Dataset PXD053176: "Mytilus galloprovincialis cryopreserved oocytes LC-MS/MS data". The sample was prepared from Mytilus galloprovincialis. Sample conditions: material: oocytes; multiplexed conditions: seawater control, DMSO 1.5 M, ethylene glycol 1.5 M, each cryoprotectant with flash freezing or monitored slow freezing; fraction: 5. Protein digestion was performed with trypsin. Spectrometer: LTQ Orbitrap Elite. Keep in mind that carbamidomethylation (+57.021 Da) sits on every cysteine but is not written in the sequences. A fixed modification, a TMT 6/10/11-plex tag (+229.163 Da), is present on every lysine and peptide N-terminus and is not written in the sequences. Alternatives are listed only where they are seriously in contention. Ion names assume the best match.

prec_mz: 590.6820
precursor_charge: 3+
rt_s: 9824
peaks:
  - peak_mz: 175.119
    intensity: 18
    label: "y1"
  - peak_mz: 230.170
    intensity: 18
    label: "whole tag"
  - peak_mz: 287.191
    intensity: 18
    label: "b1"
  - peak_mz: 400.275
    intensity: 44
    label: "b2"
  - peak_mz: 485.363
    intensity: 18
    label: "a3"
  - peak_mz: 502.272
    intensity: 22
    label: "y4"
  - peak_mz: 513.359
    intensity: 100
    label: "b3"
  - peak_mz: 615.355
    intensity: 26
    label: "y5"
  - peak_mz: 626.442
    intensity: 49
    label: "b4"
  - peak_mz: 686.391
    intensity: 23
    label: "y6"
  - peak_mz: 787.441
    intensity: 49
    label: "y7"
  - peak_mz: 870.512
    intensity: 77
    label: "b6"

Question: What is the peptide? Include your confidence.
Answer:
#1 GLLIEDITALQQAR [99%]

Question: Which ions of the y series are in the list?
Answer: y1, y4, y5, y6 and y7.

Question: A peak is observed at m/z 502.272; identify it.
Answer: The ion observed at m/z 502.272 is y4. It represents the last 4 residues (QQAR), charge 1+.

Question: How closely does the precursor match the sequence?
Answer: Computed m/z 590.6823, giving -0.5 ppm error.

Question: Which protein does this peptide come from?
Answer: Guanylate kinase (MGAL_10B000335, A0A8B6E4G6), residues 128 to 141; number of other genes with the same peptide: 1.